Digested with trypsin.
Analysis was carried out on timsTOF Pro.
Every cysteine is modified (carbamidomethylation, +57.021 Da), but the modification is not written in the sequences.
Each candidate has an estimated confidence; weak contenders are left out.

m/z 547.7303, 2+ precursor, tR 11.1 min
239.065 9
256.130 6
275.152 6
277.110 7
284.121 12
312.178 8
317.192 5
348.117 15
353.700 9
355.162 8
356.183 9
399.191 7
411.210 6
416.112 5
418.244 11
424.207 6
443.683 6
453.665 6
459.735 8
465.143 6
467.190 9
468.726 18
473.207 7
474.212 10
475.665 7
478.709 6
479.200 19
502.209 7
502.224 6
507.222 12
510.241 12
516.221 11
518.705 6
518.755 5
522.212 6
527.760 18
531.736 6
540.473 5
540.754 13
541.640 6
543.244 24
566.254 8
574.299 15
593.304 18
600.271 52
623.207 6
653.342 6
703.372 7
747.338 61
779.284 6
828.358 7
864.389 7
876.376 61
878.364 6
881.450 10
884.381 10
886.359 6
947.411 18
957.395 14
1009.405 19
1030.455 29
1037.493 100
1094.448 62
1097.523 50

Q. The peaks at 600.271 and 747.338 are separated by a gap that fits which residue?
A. The gap is 147.067, which matches phenylalanine (F), residue mass 147.068.

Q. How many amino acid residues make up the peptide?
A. It has 9 residues.

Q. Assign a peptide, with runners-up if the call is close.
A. M(ox)AEFGACHR (secure, 99%)

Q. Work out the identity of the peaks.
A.
* 1094.448 = parent
* 876.376 = y(7)
* 747.338 = y(6)
* 600.271 = y(5)
* 543.244 = y(4)
* 947.411 = y(8)
* 348.117 = b(3)
* 474.212 = y(8) 2+
* 312.178 = y(2)